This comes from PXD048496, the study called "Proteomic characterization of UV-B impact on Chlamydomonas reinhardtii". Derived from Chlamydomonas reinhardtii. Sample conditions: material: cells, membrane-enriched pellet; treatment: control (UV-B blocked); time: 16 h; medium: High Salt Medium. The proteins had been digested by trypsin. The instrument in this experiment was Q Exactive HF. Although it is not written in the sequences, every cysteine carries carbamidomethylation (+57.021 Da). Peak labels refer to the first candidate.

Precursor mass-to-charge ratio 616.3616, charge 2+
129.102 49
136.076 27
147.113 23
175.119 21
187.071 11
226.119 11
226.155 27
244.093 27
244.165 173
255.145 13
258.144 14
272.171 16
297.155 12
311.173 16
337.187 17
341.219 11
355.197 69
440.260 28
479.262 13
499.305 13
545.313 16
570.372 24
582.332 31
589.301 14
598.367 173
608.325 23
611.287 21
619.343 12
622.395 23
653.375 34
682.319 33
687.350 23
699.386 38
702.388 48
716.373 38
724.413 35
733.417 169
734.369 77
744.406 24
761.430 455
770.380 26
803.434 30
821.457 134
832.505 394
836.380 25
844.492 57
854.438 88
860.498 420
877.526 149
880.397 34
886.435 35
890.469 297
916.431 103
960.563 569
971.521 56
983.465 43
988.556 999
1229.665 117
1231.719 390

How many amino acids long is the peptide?
It has 11 residues.

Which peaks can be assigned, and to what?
{"y1-H2O": 129.102, "Y immonium": 136.076, "y1": 147.113, "QP internal": 226.119, "y2-H2O": 226.155, "y2": 244.165, "TGV internal": 258.144, "y3-NH3": 355.197, "a6": 570.372, "b6": 598.367, "y6": 733.417, "b7-NH3": 744.406, "b7": 761.430, "a8": 832.505, "b8": 860.498, "a9": 960.563, "b9": 988.556, "prec": 1231.719}

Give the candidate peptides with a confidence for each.
1. RAITGVYVQPK | 99%

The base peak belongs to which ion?
The ion at m/z 988.556 is b9, corresponding to the first 9 residues (RAITGVYVQ), charge 1+.

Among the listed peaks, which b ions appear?
b6, b7, b8 and b9.